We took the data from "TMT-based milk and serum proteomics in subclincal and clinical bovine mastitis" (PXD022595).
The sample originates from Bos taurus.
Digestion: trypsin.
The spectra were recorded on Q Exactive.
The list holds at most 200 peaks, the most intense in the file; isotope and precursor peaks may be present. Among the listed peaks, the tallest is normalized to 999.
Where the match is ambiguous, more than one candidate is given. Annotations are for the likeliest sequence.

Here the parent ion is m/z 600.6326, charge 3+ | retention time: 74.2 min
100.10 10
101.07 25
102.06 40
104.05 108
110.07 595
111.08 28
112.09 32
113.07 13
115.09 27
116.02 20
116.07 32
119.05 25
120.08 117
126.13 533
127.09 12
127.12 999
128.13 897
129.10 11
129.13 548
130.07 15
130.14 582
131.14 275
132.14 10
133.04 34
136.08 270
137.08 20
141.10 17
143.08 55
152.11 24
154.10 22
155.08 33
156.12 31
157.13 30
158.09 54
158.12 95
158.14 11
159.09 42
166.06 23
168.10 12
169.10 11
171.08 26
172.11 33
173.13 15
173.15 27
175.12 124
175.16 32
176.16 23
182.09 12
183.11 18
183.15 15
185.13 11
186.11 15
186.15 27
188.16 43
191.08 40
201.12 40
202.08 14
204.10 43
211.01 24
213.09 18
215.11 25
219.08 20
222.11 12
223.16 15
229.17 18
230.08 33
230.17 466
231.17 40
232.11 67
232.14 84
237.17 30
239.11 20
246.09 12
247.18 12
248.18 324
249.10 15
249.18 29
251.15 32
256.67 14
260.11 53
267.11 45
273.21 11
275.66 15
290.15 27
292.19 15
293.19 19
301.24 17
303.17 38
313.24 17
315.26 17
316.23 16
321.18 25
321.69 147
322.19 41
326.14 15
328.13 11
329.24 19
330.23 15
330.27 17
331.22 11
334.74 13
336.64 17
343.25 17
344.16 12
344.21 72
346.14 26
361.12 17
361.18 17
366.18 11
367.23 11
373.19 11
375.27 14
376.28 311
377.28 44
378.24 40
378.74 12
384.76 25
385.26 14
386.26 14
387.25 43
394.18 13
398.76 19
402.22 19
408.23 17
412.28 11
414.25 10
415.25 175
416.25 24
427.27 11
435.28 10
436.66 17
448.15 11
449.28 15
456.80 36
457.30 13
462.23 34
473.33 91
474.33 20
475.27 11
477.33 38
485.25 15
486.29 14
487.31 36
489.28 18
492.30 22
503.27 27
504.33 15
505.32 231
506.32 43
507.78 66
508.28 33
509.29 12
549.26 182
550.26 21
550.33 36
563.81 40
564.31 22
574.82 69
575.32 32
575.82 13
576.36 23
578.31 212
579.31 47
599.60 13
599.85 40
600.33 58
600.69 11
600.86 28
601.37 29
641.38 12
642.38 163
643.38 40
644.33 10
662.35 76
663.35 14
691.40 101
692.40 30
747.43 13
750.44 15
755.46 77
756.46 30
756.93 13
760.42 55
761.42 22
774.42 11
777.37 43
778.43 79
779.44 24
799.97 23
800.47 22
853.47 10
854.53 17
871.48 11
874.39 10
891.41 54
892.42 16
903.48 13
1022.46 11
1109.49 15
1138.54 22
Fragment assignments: y1 at 175.12, y2 at 232.14, y3 at 361.18, y4 at 462.23, y5 at 549.26, y6 at 662.35, y7 at 777.37, y8 at 891.41, y9 at 1022.46, y10 at 1109.49, b1 at 344.21, b2 at 415.25, b3 at 578.31, b4 at 691.40, b5 at 778.43, b8 at 1138.54, y1-NH3 at 158.09, y2-NH3 at 215.11, y3-NH3 at 344.16, y8-NH3 at 874.39, b5-H2O at 760.42, a2 at 387.25, internal MND at 361.12, internal SMND at 448.15, imm. E at 102.06, imm. M at 104.05, imm. R-NH3 at 112.09, imm. Y at 136.08, tag ion at 230.17, reporter ion at 126.13, reporter ion at 127.12, reporter ion at 128.13, reporter ion at 129.13, reporter ion at 130.14, reporter ion at 131.14, reporter ion 13C at 132.14, imm. Y 13C at 137.08, tag ion 13C at 231.17, b2 13C at 416.25, b3 13C at 579.31, y6 13C at 663.35, b4 13C at 692.40, b5-H2O 13C at 761.42, b5 13C at 779.44, y8 13C at 892.42
Ranking:
1. (tmt)-NAYLSMNDISTEGR (0.99)
Molecular formula: C72[13C]4H123N20[15N]O27S; Explained intensity: 54%; Cleavages seen: 13 of 13; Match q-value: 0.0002; Taxon: Bos taurus; Stretches of unproven order: none